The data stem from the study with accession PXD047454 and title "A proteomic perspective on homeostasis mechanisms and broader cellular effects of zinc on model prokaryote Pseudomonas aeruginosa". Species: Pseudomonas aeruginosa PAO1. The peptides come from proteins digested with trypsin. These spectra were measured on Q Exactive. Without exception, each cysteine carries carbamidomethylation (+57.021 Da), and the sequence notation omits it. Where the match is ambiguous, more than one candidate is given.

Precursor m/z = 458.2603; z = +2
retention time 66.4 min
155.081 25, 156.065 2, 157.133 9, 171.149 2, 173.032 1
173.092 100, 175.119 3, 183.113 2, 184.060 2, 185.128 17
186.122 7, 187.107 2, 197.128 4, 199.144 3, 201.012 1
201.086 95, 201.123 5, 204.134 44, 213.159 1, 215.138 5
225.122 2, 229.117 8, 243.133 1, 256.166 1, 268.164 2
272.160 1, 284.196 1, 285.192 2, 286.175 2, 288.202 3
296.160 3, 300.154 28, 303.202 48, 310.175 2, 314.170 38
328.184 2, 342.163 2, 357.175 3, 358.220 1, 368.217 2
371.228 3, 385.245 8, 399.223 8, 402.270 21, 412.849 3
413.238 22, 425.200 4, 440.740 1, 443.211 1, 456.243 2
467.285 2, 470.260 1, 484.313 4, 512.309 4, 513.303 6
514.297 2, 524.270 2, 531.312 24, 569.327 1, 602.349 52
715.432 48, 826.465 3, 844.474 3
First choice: AELAEVVGK (0.99)
Theoretical neutral mass: 914.5073 Da; From protein: Glyceraldehyde-3-phosphate dehydrogenase (PA3001, Q9HZK4); Protein's organism: Pseudomonas aeruginosa; Observed mass: 914.506 Da
Peak assignments:
- y2, 204.134
- y3, 303.202
- y4, 402.270
- y5, 531.312
- y6, 602.349
- y7, 715.432
- y7++, 358.220
- y8, 844.474
- b2, 201.086
- b3, 314.170
- y2-H2O, 186.122
- y2-NH3, 187.107
- y3-H2O, 285.192
- y4-NH3, 385.245
- y5-H2O, 513.303
- y8-H2O, 826.465
- b3-H2O, 296.160
- a2, 173.092
- a3, 286.175
- LA-CO internal, 157.133
- VV-CO internal, 171.149
- LA internal, 185.128
- VV internal, 199.144
- EV-CO internal, 201.123
- EL-CO internal, 215.138
- EL-H2O internal, 225.122
- EV internal, 229.117
- EL internal, 243.133
- VVG internal, 256.166
- AEV internal, 300.154
- EVV-H2O internal, 310.175
- EVV internal, 328.184
- AEVV internal, 399.223
- LAEV internal, 413.238
- ELAE internal, 443.211